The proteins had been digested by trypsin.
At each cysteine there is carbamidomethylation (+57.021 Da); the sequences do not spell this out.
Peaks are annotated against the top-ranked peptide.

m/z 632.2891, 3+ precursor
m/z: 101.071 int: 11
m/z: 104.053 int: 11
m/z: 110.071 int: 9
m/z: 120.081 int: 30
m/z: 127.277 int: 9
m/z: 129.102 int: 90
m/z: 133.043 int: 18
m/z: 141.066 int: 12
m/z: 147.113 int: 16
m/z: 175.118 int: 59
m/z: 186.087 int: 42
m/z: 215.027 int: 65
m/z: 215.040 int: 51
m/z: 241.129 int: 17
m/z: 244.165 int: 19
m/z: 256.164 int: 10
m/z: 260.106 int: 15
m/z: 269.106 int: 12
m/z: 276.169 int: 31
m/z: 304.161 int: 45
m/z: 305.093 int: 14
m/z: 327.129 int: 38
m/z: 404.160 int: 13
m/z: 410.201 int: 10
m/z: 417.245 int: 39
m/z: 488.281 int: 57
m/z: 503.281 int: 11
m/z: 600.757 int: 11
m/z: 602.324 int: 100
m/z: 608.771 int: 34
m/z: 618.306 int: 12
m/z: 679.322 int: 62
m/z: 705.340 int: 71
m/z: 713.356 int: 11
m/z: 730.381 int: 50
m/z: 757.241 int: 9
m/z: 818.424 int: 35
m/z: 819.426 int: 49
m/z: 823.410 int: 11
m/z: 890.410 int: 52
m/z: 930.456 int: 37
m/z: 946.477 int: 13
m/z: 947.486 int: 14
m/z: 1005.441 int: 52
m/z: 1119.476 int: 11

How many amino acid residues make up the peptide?
It contains 16 residues.

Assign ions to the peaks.
175.118 y1+; 304.161 y2+; 417.245 y3+; 488.281 y4+; 602.324 y5+; 730.381 y6+; 1119.476 y9+; 608.771 y10++; 276.169 b2+; 679.322 b6+; 890.410 b8+; 1005.441 b9+; 713.356 y6-NH3+; 186.087 internal-NA; 305.093 internal-SGC; 327.129 internal-PND; 404.160 internal-VSGC; 101.071 imm Q; 120.081 imm F; 133.043 imm C(cam)

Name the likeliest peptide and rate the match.
FKVSGCPNDCQNAIER (prob. 0.99)

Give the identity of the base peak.
Assignment for m/z 602.324: y5+, i.e. the last 5 residues (NAIER), charge 1+.

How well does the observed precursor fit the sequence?
The calculated m/z is 632.2893, so the error is -0.4 ppm.